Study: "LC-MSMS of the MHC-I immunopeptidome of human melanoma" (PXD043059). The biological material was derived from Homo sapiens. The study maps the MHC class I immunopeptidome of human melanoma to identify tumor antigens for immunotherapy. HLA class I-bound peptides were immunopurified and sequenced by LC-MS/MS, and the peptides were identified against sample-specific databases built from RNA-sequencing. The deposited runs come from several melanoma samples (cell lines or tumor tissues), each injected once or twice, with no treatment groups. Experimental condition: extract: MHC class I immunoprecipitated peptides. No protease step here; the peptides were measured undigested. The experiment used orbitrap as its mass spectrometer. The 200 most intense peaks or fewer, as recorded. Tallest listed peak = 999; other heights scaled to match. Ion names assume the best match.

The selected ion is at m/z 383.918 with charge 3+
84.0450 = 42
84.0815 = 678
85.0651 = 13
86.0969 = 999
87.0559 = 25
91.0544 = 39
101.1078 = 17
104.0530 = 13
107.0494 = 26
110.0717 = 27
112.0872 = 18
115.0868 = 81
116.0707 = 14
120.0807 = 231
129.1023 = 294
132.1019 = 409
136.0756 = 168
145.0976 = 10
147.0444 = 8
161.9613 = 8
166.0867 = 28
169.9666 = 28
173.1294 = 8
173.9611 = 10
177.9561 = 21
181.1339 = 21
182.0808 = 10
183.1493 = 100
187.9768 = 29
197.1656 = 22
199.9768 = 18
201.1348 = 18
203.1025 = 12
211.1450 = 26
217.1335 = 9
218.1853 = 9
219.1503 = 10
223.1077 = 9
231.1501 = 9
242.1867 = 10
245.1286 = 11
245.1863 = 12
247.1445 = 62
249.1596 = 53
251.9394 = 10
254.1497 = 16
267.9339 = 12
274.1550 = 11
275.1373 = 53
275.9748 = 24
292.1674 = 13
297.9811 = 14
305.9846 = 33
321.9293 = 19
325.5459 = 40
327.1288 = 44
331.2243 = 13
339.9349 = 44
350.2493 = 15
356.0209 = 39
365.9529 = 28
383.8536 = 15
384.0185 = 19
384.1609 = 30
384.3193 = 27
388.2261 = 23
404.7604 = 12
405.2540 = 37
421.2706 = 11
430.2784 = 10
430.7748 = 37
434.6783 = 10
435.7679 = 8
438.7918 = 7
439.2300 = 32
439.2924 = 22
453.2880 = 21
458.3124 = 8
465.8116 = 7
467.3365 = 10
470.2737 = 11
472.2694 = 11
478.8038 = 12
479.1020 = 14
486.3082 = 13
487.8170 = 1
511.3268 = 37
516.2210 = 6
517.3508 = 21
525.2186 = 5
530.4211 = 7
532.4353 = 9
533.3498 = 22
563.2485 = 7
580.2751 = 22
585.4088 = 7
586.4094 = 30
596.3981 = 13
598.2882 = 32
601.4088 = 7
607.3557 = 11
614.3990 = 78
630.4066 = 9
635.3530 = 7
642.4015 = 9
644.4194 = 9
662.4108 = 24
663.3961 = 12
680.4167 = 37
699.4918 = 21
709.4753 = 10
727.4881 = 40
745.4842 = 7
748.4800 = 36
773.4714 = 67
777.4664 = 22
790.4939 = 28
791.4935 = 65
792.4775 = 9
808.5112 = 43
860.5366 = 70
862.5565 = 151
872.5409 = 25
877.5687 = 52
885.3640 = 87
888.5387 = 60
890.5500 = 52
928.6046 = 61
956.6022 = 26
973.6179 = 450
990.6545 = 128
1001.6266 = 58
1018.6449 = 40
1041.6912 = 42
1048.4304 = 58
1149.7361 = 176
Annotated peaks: [(132.1019, "y1+"), (245.1863, "y2+"), (511.3268, "y8++"), (292.1674, "b2+"), (405.2540, "b3+"), (533.3498, "b4+"), (331.2243, "b5++"), (808.5112, "b6+"), (404.7604, "b6++"), (453.2880, "b7++"), (1018.6449, "b8+"), (274.1550, "b2-H2O+"), (275.1373, "b2-NH3+"), (388.2261, "b3-NH3+"), (644.4194, "b5-NH3+"), (790.4939, "b6-H2O+"), (791.4935, "b6-NH3+"), (888.5387, "b7-NH3+"), (1001.6266, "b8-NH3+"), (101.1078, "a1+"), (990.6545, "a8+"), (486.3082, "internal-KFPL"), (517.3508, "internal-IKKF"), (84.0815, "imm(K-NH3)"), (86.0969, "imm(L/I)"), (120.0807, "imm(F)"), (136.0756, "imm(Y)")]
Leading candidate: KYIKKFPLL, very strong, 99%
Modified residues: none | Calculated monoisotopic mass: 1148.7322 Da | Matched intensity: 47% | Bonds covered: 8 of 8 | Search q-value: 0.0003 | Taxon: Homo sapiens